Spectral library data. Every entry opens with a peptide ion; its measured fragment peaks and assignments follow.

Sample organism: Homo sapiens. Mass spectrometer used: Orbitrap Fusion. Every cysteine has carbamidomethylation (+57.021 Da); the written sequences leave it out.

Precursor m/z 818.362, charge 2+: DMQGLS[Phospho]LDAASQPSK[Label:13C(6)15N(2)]
- pico 1615.763 intens. 7
- pico 1163.591 intens. 26 <y12-H3PO4>
- pico 1091.462 intens. 9 <y10>
- pico 993.489 intens. 13 <y10-H3PO4>
- pico 983.354 intens. 7
- pico 913.384 intens. 8 <b9-H3PO4>
- pico 842.368 intens. 7 <b8-H3PO4>
- pico 811.393 intens. 22 <y8>
- pico 786.373 intens. 7
- pico 696.363 intens. 18 <y7>
- pico 668.003 intens. 7
- pico 625.336 intens. 8 <y6>
- pico 595.234 intens. 6
- pico 579.268 intens. 7
- pico 554.295 intens. 12 <y5>
- pico 502.441 intens. 7
- pico 450.237 intens. 7 <y4-NH3>
- pico 432.148 intens. 12 <b4>
- pico 394.087 intens. 5
- pico 377.138 intens. 6
- pico 345.118 intens. 7
- pico 339.207 intens. 66 <y3>
- pico 321.197 intens. 8 <y3-H2O>
- pico 312.044 intens. 12
- pico 295.683 intens. 6
- pico 271.490 intens. 6
- pico 232.080 intens. 13
- pico 219.077 intens. 23 <a2>
- pico 216.085 intens. 52
- pico 192.075 intens. 5
- pico 186.143 intens. 5
- pico 185.090 intens. 5
- pico 173.473 intens. 30
- pico 171.075 intens. 11
- pico 155.126 intens. 6 <y1>
- pico 152.055 intens. 71
- pico 150.918 intens. 4
- pico 136.060 intens. 100
Confidence in the match: 0.99

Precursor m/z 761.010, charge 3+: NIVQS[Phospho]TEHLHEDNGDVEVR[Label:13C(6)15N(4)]
- pico 1292.605 intens. 5 <y11>
- pico 1179.534 intens. 13 <y10>
- pico 1042.470 intens. 7 <y9>
- pico 999.935 intens. 4
- pico 983.932 intens. 4
- pico 978.468 intens. 20 <y17-H3PO4++>
- pico 969.449 intens. 4
- pico 928.923 intens. 6 <y16-H3PO4++>
- pico 920.420 intens. 24
- pico 919.927 intens. 10
- pico 914.409 intens. 5
- pico 913.437 intens. 6 <y8>
- pico 912.400 intens. 5
- pico 911.422 intens. 4
- pico 902.926 intens. 3
- pico 889.434 intens. 4
- pico 865.408 intens. 9 <y15-H3PO4++ isotope>
- pico 864.894 intens. 10 <y15-H3PO4++>
- pico 856.394 intens. 4
- pico 830.393 intens. 3 <y14++>
- pico 798.405 intens. 7 <y7>
- pico 784.838 intens. 5
- pico 728.031 intens. 5
- pico 715.348 intens. 5 <y12++>
- pico 712.339 intens. 6
- pico 702.870 intens. 6
- pico 688.874 intens. 4
- pico 659.298 intens. 3
- pico 656.332 intens. 6
- pico 646.308 intens. 4
- pico 630.267 intens. 4
- pico 625.793 intens. 4
- pico 610.319 intens. 3 <y5-NH3>
- pico 596.286 intens. 3
- pico 512.310 intens. 7 <y4>
- pico 494.132 intens. 3
- pico 330.062 intens. 4
- pico 327.205 intens. 4 <b3>
- pico 314.065 intens. 3
- pico 312.051 intens. 9
- pico 296.114 intens. 6
- pico 290.054 intens. 5
- pico 284.197 intens. 14 <y2>
- pico 251.153 intens. 3
- pico 232.084 intens. 27
- pico 228.135 intens. 21 <b2>
- pico 216.089 intens. 54
- pico 201.123 intens. 3
- pico 200.140 intens. 53 <a2>
- pico 192.077 intens. 23
- pico 185.128 intens. 5 <y1>
- pico 183.113 intens. 4
- pico 175.119 intens. 3
- pico 173.468 intens. 3
- pico 161.060 intens. 8
- pico 155.117 intens. 5
- pico 153.041 intens. 4
- pico 152.057 intens. 67
- pico 141.102 intens. 4
- pico 137.116 intens. 3
- pico 137.058 intens. 3
- pico 136.074 intens. 6
- pico 136.062 intens. 100
- pico 120.081 intens. 3
Confidence in the match: 0.95

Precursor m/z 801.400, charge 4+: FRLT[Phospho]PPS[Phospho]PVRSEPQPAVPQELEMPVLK
- pico 1422.667 intens. 10 <b24++>
- pico 1324.663 intens. 10
- pico 1323.605 intens. 6
- pico 1296.668 intens. 6
- pico 1183.634 intens. 82 <y10>
- pico 1155.511 intens. 13 <b9>
- pico 1086.581 intens. 10 <y9>
- pico 1061.554 intens. 6
- pico 1037.519 intens. 6
- pico 1010.475 intens. 15 <b17++>
- pico 996.467 intens. 5
- pico 961.470 intens. 28 <b17-H3PO4++>
- pico 960.940 intens. 21 <b16++>
- pico 958.521 intens. 33 <y8>
- pico 947.478 intens. 12
- pico 924.443 intens. 6
- pico 921.483 intens. 5
- pico 912.466 intens. 25 <b16-H3PO4++ isotope>
- pico 911.950 intens. 22 <b16-H3PO4++>
- pico 898.485 intens. 8
- pico 876.895 intens. 62 <b14++>
- pico 863.428 intens. 7
- pico 862.945 intens. 5
- pico 861.400 intens. 10 <b7-H3PO4>
- pico 829.477 intens. 16 <y7>
- pico 827.908 intens. 24 <b14-H3PO4++>
- pico 821.379 intens. 6
- pico 794.415 intens. 7
- pico 779.420 intens. 6
- pico 778.911 intens. 6
- pico 764.343 intens. 25 <b12++>
- pico 755.338 intens. 7 <b12-H2O++>
- pico 728.325 intens. 15 <int(PQELEM)>
- pico 716.395 intens. 14 <y6>
- pico 715.350 intens. 9 <b12-H3PO4++>
- pico 652.324 intens. 6
- pico 598.276 intens. 23 <b4>
- pico 597.286 intens. 11 <int(PQELE)>
- pico 592.321 intens. 72 <y10++>
- pico 587.356 intens. 15 <y5>
- pico 583.811 intens. 9 <y10-NH3++>
- pico 552.274 intens. 8
- pico 547.920 intens. 7
- pico 542.247 intens. 5 <b13+++>
- pico 534.789 intens. 6 <y9-H2O++>
- pico 515.263 intens. 7
- pico 500.297 intens. 100 <b4-H3PO4>
- pico 500.231 intens. 5 <int(QELE)>
- pico 468.245 intens. 9 <int(PQEL)>
- pico 456.317 intens. 35 <y4>
- pico 355.160 intens. 21 <int(EPQ)>
- pico 287.148 intens. 5 <b2-NH3>
- pico 268.165 intens. 6 <int(PAV)>
- pico 260.195 intens. 9 <y2>
- pico 241.081 intens. 5
- pico 226.117 intens. 39 <int(PQ)>
- pico 198.123 intens. 8 <int(PQ-CO)>
- pico 169.096 intens. 13 <int(PA)>
- pico 147.112 intens. 6 <y1>
- pico 141.101 intens. 9 <int(PA-CO)>
- pico 137.115 intens. 8
- pico 136.074 intens. 13
- pico 129.101 intens. 9 <y1-H2O>
- pico 120.080 intens. 10 <imm F>
Confidence in the match: 0.95

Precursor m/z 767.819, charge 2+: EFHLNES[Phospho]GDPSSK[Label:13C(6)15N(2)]
- pico 1270.581 intens. 4
- pico 1121.448 intens. 4 <y10>
- pico 1091.374 intens. 5 <b9-H2O>
- pico 1023.471 intens. 10 <y10-H3PO4>
- pico 1012.401 intens. 13 <b9-H3PO4 isotope>
- pico 1011.396 intens. 12 <b9-H3PO4>
- pico 1008.374 intens. 4 <y9>
- pico 994.390 intens. 12
- pico 993.390 intens. 8
- pico 976.371 intens. 3
- pico 910.381 intens. 16 <y9-H3PO4>
- pico 906.574 intens. 3
- pico 759.299 intens. 4 <precursor-NH3++>
- pico 736.310 intens. 6
- pico 735.295 intens. 5
- pico 719.819 intens. 5
- pico 718.807 intens. 38
- pico 718.347 intens. 11
- pico 710.311 intens. 14
- pico 709.815 intens. 12
- pico 701.311 intens. 5
- pico 667.306 intens. 5 <y7-H3PO4>
- pico 629.756 intens. 8 <y11++>
- pico 623.288 intens. 4 <b5-H2O>
- pico 598.283 intens. 4 <y6>
- pico 580.767 intens. 21 <y11-H3PO4++>
- pico 528.265 intens. 4 <b4 isotope>
- pico 527.254 intens. 6 <b4>
- pico 509.244 intens. 7 <b4-H2O>
- pico 492.066 intens. 4
- pico 456.201 intens. 3
- pico 426.238 intens. 85 <y4>
- pico 425.238 intens. 4
- pico 416.482 intens. 3
- pico 414.171 intens. 32 <b3>
- pico 408.228 intens. 14 <y4-H2O>
- pico 396.162 intens. 21 <b3-H2O>
- pico 375.745 intens. 3
- pico 339.171 intens. 5
- pico 329.186 intens. 5 <y3>
- pico 315.122 intens. 3
- pico 314.062 intens. 6
- pico 312.046 intens. 6
- pico 296.111 intens. 7
- pico 290.050 intens. 6
- pico 285.132 intens. 3 <int(FH)>
- pico 251.147 intens. 7 <int(HL)>
- pico 249.120 intens. 4 <a2>
- pico 242.155 intens. 13 <y2>
- pico 232.080 intens. 22
- pico 226.452 intens. 3
- pico 224.146 intens. 3 <y2-H2O>
- pico 223.155 intens. 3 <int(HL-CO)>
- pico 216.085 intens. 61
- pico 192.074 intens. 18
- pico 161.058 intens. 10
- pico 155.125 intens. 7 <y1>
- pico 153.038 intens. 3
- pico 152.069 intens. 3
- pico 152.055 intens. 54
- pico 137.115 intens. 8 <y1-H2O>
- pico 137.103 intens. 3
- pico 136.072 intens. 7
- pico 136.060 intens. 100
Confidence in the match: 0.99

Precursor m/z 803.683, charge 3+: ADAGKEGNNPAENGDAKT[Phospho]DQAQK
- pico 1853.067 intens. 15
- pico 1158.544 intens. 12
- pico 1157.561 intens. 13 <y11-H3PO4>
- pico 1043.506 intens. 13 <y10-H3PO4>
- pico 1025.472 intens. 16 <b11>
- pico 1008.507 intens. 12
- pico 969.440 intens. 12 <y8>
- pico 926.923 intens. 13
- pico 857.385 intens. 61 <b9>
- pico 840.368 intens. 21
- pico 777.352 intens. 15
- pico 771.030 intens. 27 <precursor-H3PO4+++>
- pico 765.355 intens. 15
- pico 754.386 intens. 100
- pico 745.370 intens. 16
- pico 743.337 intens. 17 <b8>
- pico 727.859 intens. 20 <y14-H3PO4++>
- pico 716.658 intens. 11
- pico 709.336 intens. 15
- pico 690.339 intens. 11
- pico 672.336 intens. 55 <y6-H3PO4>
- pico 589.298 intens. 12 <y5>
- pico 572.277 intens. 20 <b6>
- pico 515.824 intens. 11
- pico 485.227 intens. 28 <y8++>
- pico 474.271 intens. 27 <y4>
- pico 429.194 intens. 20 <b9++>
- pico 346.212 intens. 21 <y3>
- pico 315.131 intens. 11 <b4>
- pico 275.173 intens. 15 <y2>
- pico 271.128 intens. 8
- pico 258.109 intens. 15 <b3>
- pico 257.162 intens. 15 <y2-H2O>
- pico 240.134 intens. 8
- pico 187.072 intens. 28 <b2>
- pico 186.124 intens. 24 <int(GK)>
- pico 173.656 intens. 9
- pico 173.503 intens. 12
- pico 173.466 intens. 18
- pico 159.077 intens. 11 <a2>
- pico 158.965 intens. 12
- pico 152.057 intens. 14
- pico 151.185 intens. 8
- pico 151.161 intens. 15
- pico 151.150 intens. 22
- pico 151.139 intens. 19
- pico 151.118 intens. 14
- pico 147.113 intens. 16 <y1>
- pico 141.086 intens. 7
- pico 141.066 intens. 7
- pico 136.062 intens. 20
- pico 130.086 intens. 15 <y1-NH3>
- pico 129.103 intens. 90 <y1-H2O>
Confidence in the match: 0.99